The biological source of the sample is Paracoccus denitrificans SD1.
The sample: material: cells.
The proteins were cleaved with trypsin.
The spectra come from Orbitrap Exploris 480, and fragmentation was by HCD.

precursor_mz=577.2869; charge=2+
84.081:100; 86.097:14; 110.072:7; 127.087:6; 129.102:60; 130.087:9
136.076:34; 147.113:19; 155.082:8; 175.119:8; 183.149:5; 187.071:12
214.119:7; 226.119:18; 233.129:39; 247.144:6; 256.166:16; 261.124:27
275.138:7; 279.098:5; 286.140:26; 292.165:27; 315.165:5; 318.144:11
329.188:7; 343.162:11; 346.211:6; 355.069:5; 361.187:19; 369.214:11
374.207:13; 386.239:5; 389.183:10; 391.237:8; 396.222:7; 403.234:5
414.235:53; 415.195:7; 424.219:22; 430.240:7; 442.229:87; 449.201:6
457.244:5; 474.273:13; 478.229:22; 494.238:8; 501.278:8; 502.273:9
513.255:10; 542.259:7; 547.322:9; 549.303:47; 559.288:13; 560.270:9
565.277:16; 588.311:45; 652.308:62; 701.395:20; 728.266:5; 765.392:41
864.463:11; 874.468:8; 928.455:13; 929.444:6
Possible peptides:
  AGPYLSATAM[+15.9949]R (99%)
Mods: oxidation on M10
Calculated monoisotopic mass: 1152.5597 Da
Precursor error: -0.4 ppm
Share of listed intensity explained: 32%
Bond coverage: 7 of 10
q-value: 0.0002
Species: Paracoccus denitrificans
What each peak is:
m/z 175.119: y(1)
m/z 494.238: y(4)
m/z 565.277: y(5)
m/z 652.308: y(6)
m/z 765.392: y(7)
m/z 928.455: y(8)
m/z 513.255: y(9)++
m/z 226.119: b(3)
m/z 389.183: b(4)
m/z 430.240: y(4)-CH4SO
m/z 501.278: y(5)-CH4SO
m/z 588.311: y(6)-CH4SO
m/z 318.144: y(6)-NH3++
m/z 701.395: y(7)-CH4SO
m/z 864.463: y(8)-CH4SO
m/z 361.187: a(4)
m/z 374.207: PYL internal
m/z 86.097: imm(L/I)
m/z 136.076: imm(Y)